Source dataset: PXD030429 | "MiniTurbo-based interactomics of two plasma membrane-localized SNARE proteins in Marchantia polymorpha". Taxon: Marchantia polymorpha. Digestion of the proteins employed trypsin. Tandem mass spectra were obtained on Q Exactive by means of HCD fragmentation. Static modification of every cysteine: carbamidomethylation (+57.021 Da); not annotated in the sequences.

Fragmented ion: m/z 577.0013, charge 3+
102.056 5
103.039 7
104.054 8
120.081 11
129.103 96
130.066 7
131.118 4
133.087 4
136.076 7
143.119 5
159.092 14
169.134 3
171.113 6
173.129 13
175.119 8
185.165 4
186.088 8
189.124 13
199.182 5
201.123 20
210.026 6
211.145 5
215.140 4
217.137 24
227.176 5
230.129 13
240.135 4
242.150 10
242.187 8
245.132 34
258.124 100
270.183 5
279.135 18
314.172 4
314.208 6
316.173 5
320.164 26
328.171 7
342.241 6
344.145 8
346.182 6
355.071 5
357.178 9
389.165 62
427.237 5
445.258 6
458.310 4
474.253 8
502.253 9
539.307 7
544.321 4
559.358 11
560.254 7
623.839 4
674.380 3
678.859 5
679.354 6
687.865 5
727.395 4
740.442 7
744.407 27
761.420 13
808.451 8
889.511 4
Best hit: IKLQDLEKSDTGIIR (good, 90%)
Calculated mass: 1727.9781 Da
Bonds covered: 10 of 14
Annotation: 102.056 -> Imm-E | 169.134 -> b3-H2O++ | 175.119 -> y1 | 242.187 -> b2 | 445.258 -> y8++ | 458.310 -> y4 | 539.307 -> y14+++ | 559.358 -> y5 | 623.839 -> y11++ | 674.380 -> y6 | 678.859 -> y12-H2O++ | 679.354 -> y12-NH3++ | 687.865 -> y12++ | 744.407 -> y13++ | 761.420 -> y7 | 808.451 -> y14++ | 889.511 -> y8